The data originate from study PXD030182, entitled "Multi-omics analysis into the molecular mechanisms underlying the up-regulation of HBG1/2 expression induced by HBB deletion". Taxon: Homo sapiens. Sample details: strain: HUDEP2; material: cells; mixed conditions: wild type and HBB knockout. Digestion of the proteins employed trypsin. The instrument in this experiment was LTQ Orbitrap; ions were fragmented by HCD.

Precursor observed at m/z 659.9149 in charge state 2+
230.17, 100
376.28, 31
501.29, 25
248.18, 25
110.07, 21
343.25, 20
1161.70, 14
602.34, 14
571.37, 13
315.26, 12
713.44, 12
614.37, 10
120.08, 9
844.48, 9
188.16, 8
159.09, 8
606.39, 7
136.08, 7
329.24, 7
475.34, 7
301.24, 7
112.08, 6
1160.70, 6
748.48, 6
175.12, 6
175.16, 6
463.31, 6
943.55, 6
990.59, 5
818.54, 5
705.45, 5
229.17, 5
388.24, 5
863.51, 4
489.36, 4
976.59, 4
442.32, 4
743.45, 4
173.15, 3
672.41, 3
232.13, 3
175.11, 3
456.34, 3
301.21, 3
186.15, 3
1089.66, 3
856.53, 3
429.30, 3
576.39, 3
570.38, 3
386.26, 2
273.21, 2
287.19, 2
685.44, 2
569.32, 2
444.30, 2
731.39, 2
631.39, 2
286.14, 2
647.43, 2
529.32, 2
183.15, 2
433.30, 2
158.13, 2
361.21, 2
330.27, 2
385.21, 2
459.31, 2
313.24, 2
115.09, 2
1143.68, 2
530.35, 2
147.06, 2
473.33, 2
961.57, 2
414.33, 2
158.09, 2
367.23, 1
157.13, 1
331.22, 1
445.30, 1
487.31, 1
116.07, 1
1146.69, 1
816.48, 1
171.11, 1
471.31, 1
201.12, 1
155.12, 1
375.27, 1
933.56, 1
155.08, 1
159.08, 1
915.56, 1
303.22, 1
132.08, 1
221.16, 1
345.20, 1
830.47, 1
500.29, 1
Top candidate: [TMT6plex]-VGDIVMVK[TMT6plex] (confidence 99%)
Chemical formula: C54[13C]8H109N11[15N]2O15S | Monoisotopic mass: 1317.8096 Da | Intensity explained: 44% | Taxon: Homo sapiens
Fragment ions: y1 +K[TMT6plex] = 376.28, y2 +V = 475.34, y3 +M = 606.39, y4 +V = 705.45, y5 +I = 818.54, y6 +D = 933.56, y7 +G = 990.59, b1 +[TMT6plex]-V = 329.24, b2 +G = 386.26, b3 +D = 501.29, b4 +I = 614.37, b5 +V = 713.44, b6 +M = 844.48, b7 +V = 943.55, y6-H2O = 915.56, a1 = 301.24, a5 = 685.44, a6 = 816.48, int(GDI) = 286.14, int(GDIV) = 385.21, tag ion = 230.17
Probable co-eluting peptide: [TMT6plex]-ILDTALSK[TMT6plex]/2 at m/z 659.92, with b2 = 456.34, y2 = 463.31, b3 = 571.37, y3 = 576.39, y4 = 647.43, b4 = 672.41, b5 = 743.45, y5 = 748.48, b6 = 856.53, y6 = 863.51, y7 = 976.59